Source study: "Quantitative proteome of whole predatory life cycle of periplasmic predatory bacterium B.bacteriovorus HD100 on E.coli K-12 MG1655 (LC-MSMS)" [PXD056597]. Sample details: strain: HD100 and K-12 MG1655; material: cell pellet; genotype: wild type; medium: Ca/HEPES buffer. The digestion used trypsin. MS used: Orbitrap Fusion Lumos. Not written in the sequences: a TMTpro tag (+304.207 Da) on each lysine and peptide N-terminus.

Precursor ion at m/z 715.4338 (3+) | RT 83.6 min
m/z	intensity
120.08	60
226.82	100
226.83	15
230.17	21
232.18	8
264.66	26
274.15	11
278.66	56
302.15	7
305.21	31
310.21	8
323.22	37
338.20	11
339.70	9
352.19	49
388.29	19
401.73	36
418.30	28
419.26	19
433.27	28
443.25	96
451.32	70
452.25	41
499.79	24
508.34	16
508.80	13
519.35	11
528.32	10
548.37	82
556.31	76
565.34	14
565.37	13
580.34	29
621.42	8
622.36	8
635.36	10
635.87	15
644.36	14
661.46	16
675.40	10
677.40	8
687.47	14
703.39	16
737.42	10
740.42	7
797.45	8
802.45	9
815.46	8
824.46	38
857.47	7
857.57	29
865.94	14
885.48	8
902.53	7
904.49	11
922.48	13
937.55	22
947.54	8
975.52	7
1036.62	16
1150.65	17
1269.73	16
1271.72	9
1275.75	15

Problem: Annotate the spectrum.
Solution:
120.08 Imm-F
305.21 intact tag
310.21 int PVL
433.27 b1
451.32 y1
548.37 y2
580.34 b2
635.36 b8-H2O²⁺
635.87 b8-H2O²⁺ iso1
644.36 b8²⁺
661.46 y3
677.40 b3
824.46 b4
857.57 y5
937.55 b5
1036.62 b6
1150.65 b7

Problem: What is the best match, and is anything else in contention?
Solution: QFPFLVNHPVLPK [firm]

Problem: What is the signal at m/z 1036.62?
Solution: mz=1036.62; ion=b6; description=the first 6 residues (QFPFLV), charge 1+

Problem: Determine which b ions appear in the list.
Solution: b1, b2, b3, b4, b5, b6, b7 and b8.

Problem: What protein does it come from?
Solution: Uncharacterized protein (Bd0012, Q6MRR0), residues 77 to 89.

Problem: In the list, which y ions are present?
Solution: y1, y2, y3 and y5.